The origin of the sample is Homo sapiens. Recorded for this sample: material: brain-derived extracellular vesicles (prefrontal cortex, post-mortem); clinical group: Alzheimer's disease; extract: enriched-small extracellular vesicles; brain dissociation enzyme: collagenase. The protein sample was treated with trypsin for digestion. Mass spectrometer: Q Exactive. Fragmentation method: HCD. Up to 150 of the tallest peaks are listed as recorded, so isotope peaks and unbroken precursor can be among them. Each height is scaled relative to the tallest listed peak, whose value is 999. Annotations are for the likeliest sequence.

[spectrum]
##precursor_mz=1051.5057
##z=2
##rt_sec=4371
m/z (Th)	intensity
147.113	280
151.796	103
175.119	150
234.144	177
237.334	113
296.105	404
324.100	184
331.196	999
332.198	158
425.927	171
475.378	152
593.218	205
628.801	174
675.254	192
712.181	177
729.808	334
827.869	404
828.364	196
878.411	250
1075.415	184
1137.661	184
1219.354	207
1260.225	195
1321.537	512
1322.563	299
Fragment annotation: 147.113 (y1 +K); 234.144 (y2 +S); 331.196 (y3 +P); 324.100 (b2 +C(+57.02)Y); 675.254 (b5 +VDH); 1075.415 (b9); 1321.537 (b11 +VF); 729.808 (b12++ +H); 827.869 (b14-H2O++); 296.105 (a2); 332.198 (y3 M+1); 828.364 (b14-H2O++ M+1)
Possible sequences:
- C(+57.02)YVDHLDGDVFHLTVPSK	90%
Modified residues: carbamidomethylation on C1; Elemental formula: C94H140N24O29S; Monoisotopic mass: 2100.9939 Da; Precursor error: +1.4 ppm; Intensity explained: 63%; Bonds covered: 8 of 17; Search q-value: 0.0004; Source protein: Versican core protein (VCAN, P13611); Species: Homo sapiens; Order not fixed by the main ion series: C1-Y2, V3-H5, L6-D9, V10-F11, L13-V15